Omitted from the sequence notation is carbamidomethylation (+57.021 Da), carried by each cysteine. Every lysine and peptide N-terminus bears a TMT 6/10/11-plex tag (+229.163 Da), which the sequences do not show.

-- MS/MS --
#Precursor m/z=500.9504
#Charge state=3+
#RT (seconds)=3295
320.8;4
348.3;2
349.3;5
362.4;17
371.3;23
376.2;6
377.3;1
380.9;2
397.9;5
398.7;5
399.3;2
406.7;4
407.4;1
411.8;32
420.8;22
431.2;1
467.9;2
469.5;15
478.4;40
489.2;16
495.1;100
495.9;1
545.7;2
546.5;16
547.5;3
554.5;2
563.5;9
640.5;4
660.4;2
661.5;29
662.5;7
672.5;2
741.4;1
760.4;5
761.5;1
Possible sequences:
1. GSEHTVN[+0.9840]GIK (98%)
Modifications: deamidation on N7; Calculated mass: 1499.8350 Da; Mass error: -3.7 ppm; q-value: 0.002; Observed mass: 1499.829 Da
What each peak is:
* 320.8 = b4++
* 362.4 = b5-H2O++
* 371.3 = b5++
* 376.2 = y1
* 377.3 = y1 isotope
* 411.8 = b6-H2O++
* 420.8 = b6++
* 469.5 = b7-H2O++
* 478.4 = b7++
* 489.2 = y2
* 495.1 = prec-H2O+++
* 546.5 = y3
* 547.5 = y3 isotope
* 554.5 = b9-H2O++
* 563.5 = b9++
* 640.5 = b4
* 661.5 = y4
* 662.5 = y4 isotope
* 741.4 = b5
* 760.4 = y5
* 761.5 = y5 isotope

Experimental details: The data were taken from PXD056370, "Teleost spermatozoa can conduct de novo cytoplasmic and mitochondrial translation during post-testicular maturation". Biological source: Sparus aurata. FACS-isolated cells or sperm lysed in SDS; FASP tryptic digestion; TMT 6-plex (whole cell) or 10-plex (nuclear) labelling; SCX or high-pH RP fractionation; nanoLC-MS/MS on LTQ-Orbitrap XL (CID/HCD) or Orbitrap Fusion Lumos (SPS-MS3). Cleavage enzyme: trypsin. Peptide fragmentation: CID. Fragments were measured at unit resolution, so match them within 0.5 m/z.